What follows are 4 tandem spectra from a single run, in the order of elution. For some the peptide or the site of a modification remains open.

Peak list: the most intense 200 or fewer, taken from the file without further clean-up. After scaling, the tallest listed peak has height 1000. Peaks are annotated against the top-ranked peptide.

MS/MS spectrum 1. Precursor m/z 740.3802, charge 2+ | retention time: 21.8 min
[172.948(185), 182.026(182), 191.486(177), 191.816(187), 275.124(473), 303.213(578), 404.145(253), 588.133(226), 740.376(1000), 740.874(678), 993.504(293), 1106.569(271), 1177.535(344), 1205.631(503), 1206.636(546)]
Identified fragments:
- 303.21: y2
- 1106.57: y9
- 1205.63: y10
- 275.12: b2
- 1177.54: b10
- 740.38: precursor^2
- 740.87: precursor^2 M+1
- 1206.64: y10 M+1
Best hit: HHVLHDQNVD(-h2o)KR
Match probability: 0.20
Other candidates: HHVLHD(-h2o)QNVDKR (confidence 0.20)
The site of the modification is ambiguous.

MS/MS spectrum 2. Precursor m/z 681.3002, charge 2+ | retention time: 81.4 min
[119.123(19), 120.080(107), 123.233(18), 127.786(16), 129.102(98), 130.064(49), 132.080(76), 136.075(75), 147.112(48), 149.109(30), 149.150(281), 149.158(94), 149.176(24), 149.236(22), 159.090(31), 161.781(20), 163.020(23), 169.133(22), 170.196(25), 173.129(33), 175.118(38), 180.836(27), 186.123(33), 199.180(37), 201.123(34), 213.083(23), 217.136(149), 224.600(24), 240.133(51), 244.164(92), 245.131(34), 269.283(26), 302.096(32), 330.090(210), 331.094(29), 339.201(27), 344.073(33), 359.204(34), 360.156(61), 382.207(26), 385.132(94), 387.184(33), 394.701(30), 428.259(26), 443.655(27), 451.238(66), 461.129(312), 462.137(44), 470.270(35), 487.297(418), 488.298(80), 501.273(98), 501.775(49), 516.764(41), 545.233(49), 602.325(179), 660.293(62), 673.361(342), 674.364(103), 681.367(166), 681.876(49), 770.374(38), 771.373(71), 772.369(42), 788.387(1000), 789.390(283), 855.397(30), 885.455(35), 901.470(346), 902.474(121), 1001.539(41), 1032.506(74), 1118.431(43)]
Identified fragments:
- 147.11: y1
- 244.16: y2
- 487.30: y4
- 602.33: y5
- 673.36: y6
- 788.39: y7
- 394.70: y7^2
- 901.47: y8
- 451.24: y8^2
- 1032.51: y9
- 516.76: y9^2
- 330.09: b2
- 461.13: b3
- 1118.43: b9
- 129.10: y1-H2O
- 470.27: y4-NH3
- 770.37: y7-H2O
- 302.10: a2
- 217.14: internal-MI-CO
- 245.13: internal-MI
- 360.16: internal-MID
- 159.09: imm W
- 331.09: b2 M+1
- 462.14: b3 M+1
- 488.30: y4 M+1
- 674.36: y6 M+1
- 789.39: y7 M+1
- 902.47: y8 M+1
Best hit: C(pyrocam)WMIDADSRPK
Match probability: 0.75

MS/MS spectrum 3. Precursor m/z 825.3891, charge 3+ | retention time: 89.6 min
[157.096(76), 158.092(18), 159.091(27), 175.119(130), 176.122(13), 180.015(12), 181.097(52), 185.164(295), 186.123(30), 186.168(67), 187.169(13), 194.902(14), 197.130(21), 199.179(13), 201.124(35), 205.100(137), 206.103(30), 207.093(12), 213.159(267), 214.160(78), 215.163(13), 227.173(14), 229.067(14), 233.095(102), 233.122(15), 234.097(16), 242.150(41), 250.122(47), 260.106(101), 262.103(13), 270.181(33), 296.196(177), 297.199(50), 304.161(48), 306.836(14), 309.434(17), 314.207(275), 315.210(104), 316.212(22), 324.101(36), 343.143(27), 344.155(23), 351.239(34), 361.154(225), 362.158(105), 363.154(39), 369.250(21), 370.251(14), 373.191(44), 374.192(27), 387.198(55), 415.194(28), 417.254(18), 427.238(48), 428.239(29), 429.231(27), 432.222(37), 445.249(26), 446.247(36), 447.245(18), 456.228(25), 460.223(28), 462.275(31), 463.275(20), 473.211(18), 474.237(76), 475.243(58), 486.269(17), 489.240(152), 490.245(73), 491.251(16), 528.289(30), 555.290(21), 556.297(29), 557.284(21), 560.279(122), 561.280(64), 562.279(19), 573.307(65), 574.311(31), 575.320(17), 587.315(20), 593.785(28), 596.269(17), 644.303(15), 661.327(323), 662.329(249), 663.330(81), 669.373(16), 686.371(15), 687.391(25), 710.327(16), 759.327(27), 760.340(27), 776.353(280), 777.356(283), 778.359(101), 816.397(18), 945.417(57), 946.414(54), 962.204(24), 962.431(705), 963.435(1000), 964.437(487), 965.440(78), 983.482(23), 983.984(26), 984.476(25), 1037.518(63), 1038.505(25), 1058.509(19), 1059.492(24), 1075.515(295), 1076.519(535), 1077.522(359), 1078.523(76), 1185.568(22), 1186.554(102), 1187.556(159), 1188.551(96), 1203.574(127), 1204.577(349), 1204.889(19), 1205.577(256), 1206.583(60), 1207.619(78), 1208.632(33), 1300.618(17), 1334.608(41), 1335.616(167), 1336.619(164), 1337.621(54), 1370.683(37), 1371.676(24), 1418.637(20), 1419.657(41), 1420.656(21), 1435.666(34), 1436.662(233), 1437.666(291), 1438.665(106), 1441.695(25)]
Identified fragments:
- 175.12: y1
- 387.20: y3
- 486.27: y4
- 1037.52: y9
- 1207.62: y11
- 1370.68: y12
- 983.48: y17^2
- 324.10: b2
- 1437.67: b12
- 158.09: y1-NH3
- 710.33: b12-H2O^2
- 176.12: y1 M+1
- 983.98: y17^2 M+1
- 1208.63: y11 M+1
- 1371.68: y12 M+1
- 1438.67: b12 M+1
Best hit: YC(cam)GKPYTYAYGLGLN(-nh3)HFVPDR
Match probability: 0.35

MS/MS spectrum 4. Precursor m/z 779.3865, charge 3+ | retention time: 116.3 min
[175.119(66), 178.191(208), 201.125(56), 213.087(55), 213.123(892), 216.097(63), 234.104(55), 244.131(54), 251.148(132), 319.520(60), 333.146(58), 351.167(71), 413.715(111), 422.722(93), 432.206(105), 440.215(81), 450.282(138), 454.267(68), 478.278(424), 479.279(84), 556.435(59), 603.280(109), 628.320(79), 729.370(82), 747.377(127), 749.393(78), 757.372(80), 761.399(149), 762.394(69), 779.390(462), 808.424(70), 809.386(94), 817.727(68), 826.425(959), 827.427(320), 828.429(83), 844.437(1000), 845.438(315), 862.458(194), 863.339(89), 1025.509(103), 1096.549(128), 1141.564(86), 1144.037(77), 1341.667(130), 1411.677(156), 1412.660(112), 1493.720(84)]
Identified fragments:
- 175.12: y1
- 432.21: y3
- 628.32: y5
- 729.37: y6
- 826.43: y7
- 413.72: y7^2
- 251.15: b2
- 478.28: b5
- 761.40: b7
- 862.46: b8
- 1025.51: b9
- 1096.55: b10
- 1411.68: b13
- 808.42: y7-H2O
- 809.39: y7-NH3
- 844.44: b8-H2O
- 422.72: b8-H2O^2
- 450.28: a5
- 779.39: precursor^3
- 479.28: b5 M+1
- 827.43: y7 M+1
- 828.43: y7 M+2
- 845.44: b8-H2O M+1
Best hit: HLGGIPWTYAEDAVPTLT(-h2o)PC(cam)R
Match probability: 0.80
Other candidates: HLGGIPWTYAEDAVPT(-h2o)LTPC(cam)R (confidence 0.10)
The site of the modification is ambiguous.
Protein's organism: Homo sapiens

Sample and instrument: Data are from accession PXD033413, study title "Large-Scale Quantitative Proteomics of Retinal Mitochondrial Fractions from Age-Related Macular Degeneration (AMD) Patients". The sample material stems from Homo sapiens. Experimental condition: material: retinal pigment epithelium, organelle-enriched fraction; clinical group: no AMD (Minnesota Grading System stage 1). Digestion enzyme: trypsin. Source instrument: Orbitrap Fusion Lumos.